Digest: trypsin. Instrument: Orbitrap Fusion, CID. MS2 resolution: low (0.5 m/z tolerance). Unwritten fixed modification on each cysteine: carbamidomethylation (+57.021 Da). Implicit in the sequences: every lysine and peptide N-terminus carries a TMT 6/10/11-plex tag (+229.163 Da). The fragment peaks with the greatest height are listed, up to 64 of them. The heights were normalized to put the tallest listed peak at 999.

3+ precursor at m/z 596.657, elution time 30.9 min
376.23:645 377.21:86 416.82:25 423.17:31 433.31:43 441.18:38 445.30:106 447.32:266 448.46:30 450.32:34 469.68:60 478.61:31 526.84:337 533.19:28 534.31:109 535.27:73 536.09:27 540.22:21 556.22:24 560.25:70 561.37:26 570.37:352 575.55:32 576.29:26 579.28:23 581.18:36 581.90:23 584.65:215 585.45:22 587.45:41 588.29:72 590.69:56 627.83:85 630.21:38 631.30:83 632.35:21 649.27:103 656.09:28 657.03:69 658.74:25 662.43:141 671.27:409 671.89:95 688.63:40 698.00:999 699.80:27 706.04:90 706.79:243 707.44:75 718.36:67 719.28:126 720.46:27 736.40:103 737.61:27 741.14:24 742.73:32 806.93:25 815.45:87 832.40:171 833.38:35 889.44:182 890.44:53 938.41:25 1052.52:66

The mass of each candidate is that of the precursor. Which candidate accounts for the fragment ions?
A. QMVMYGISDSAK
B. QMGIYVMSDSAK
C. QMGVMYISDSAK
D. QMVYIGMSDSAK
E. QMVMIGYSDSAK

QMVMIGYSDSAK, labeled E. Matched b and y ions: 9 for A, 6 for B, 6 for C, 7 for D and 13 for E.

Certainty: near certain, 99%
Assignments:
y1 376.23
y1 iso1 377.21
b6(2+) 445.30
y2 447.32
y2 iso1 448.46
y6(2+) 450.32
b7(2+) 526.84
y3 534.31
b8(2+) 570.37
b3 588.29
b9(2+) 627.83
y4-H2O 631.30
y4 649.27
b10-H2O(2+) 662.43
b10(2+) 671.27
b11-H2O(2+) 698.00
b11(2+) or y11-H2O(2+) 706.79
y5-H2O 718.36
b4 719.28
b4 iso1 720.46
y5 736.40
b5-NH3 815.45
b5 832.40
b5 iso1 833.38
b6 889.44
b6 iso1 890.44
b7 1052.52